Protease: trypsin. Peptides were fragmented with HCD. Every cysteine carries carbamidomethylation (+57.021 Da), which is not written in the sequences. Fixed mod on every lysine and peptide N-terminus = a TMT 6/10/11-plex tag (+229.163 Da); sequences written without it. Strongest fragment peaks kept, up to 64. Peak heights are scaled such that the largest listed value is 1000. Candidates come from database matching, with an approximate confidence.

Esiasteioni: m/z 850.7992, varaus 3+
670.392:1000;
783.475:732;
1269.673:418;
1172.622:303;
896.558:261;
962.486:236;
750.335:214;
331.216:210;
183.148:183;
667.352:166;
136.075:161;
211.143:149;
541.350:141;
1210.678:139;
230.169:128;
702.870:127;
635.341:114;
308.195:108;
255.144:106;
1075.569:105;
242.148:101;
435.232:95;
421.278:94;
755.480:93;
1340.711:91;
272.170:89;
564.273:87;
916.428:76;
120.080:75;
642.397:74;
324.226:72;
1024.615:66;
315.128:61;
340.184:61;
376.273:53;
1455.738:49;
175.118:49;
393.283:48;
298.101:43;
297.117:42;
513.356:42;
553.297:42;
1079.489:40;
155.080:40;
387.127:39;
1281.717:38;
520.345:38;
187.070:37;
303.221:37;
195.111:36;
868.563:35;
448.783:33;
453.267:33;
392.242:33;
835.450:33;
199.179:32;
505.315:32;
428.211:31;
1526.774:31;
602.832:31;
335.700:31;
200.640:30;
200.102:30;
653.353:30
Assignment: TPIEILQADAPPIIVGEEYPR
ID confidence: 0.99
Close rivals: none close
PTMs: only the fixed ones
Chemical formula: C114[13C]4H189N26[15N]O35
Theoretical neutral mass: 2549.3944 Da
Mass error: -7.3 ppm
Backbone bonds with an ion: 17 of 20
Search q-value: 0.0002
Neutral mass: 2549.376 Da
Stretches of unproven order: P2-I3, I14-V15, G16-E17
Peaks accounted for:
m/z 136.08: imm(Y)
m/z 175.12: y1
m/z 183.15: PI-CO internal
m/z 187.07: AD internal
m/z 195.11: PP internal
m/z 200.10: QA internal
m/z 211.14: PI internal
m/z 230.17: intact tag
m/z 242.15: LQ internal
m/z 255.14: y2-NH3
m/z 272.17: y2
m/z 303.22: a1
m/z 308.20: PPI internal
m/z 315.13: QAD internal
m/z 324.23: PII internal
m/z 331.22: b1
m/z 340.18: PIE internal
m/z 421.28: PPII internal
m/z 428.21: LQAD internal
m/z 435.23: y3
m/z 453.27: PIEI internal
m/z 513.36: a3
m/z 520.35: PPIIV internal
m/z 541.35: b3
m/z 564.27: y4
m/z 635.34: y11(2+)
m/z 642.40: a4
m/z 670.39: b4
m/z 750.34: y6
m/z 755.48: a5
m/z 783.48: b5
m/z 868.56: a6
m/z 896.56: b6
m/z 962.49: y8
m/z 1024.62: b7
m/z 1075.57: y9
m/z 1172.62: y10
m/z 1210.68: b9
m/z 1269.67: y11
m/z 1281.72: b10
m/z 1340.71: y12
m/z 1455.74: y13
m/z 1526.77: y14